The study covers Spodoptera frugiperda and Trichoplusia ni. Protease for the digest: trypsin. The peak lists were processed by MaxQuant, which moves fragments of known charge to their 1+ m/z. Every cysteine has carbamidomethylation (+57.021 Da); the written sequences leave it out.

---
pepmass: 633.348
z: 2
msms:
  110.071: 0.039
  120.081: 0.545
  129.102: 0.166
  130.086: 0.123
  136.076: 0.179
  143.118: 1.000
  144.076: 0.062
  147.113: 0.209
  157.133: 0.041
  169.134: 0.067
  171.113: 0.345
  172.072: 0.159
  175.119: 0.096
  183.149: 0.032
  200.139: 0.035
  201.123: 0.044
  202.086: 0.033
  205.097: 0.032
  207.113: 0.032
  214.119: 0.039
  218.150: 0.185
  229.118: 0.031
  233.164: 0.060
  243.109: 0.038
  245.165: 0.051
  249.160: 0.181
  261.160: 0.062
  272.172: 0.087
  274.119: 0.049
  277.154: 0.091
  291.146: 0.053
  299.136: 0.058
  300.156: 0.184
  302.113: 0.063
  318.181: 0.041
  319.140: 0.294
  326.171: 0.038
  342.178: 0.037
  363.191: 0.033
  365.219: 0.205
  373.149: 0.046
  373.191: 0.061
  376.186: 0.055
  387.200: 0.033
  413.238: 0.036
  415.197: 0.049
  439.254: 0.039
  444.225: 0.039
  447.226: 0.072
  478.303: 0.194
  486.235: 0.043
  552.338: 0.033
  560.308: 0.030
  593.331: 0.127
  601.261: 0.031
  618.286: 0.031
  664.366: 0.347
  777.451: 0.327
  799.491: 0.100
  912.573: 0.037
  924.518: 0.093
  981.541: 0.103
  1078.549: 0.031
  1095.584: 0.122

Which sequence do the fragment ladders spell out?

The precursor sits at m/z 633.348 with charge 2+, so the neutral mass is 1264.681 Da.

The y series is read from the C-terminus and starts from water plus a proton (19.018):
y1 147.113: +128.095 = K
y2 218.150: +71.037 = A
y3 365.219: +147.069 = F
y4 478.303: +113.084 = L/I
y5 593.331: +115.028 = D
y6 664.366: +71.035 = A
y7 777.451: +113.085 = L/I
y8 924.518: +147.067 = F
y9 981.541: +57.023 = G
y10 1095.584: +114.043 = N
Spacing between the final y ion and MH+: 170.10 = perhaps A + V, or G + L/I (order unknown)

b series, N-terminal residue first, counted from a proton (1.007):
b2 171.113: +170.106 = perhaps A + V, or G + L/I (order unknown)
b4 342.178: +171.065 = perhaps G + N (order unknown)

These singly charged ions give only part of the sequence: [gap 170.106]NGFLADLFAK. Read L as L or I.

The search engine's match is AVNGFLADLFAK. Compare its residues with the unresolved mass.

170.106: AV, 170.106 by calculation
Whole peptide: calculated 1264.682 Da, measured 1264.681.

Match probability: 99%
Matched peaks: {"147.113": "y1", "218.150": "y2", "365.219": "y3", "478.303": "y4", "593.331": "y5", "664.366": "y6", "777.451": "y7", "924.518": "y8", "981.541": "y9", "1095.584": "y10", "171.113": "b2", "342.178": "b4", "129.102": "y1-H2O", "130.086": "y1-NH3", "200.139": "y2-H2O", "201.123": "y2-NH3", "1078.549": "y10-NH3", "143.118": "a2", "144.076": "internal NG-CO", "172.072": "internal NG", "205.097": "internal GF", "214.119": "internal VN", "229.118": "internal DL", "233.164": "internal FL-CO", "261.160": "internal FL", "300.156": "internal LAD", "318.181": "internal GFL", "319.140": "internal NGF", "376.186": "internal DLF", "413.238": "internal LADL", "447.226": "internal FLAD", "120.081": "imm(F)"}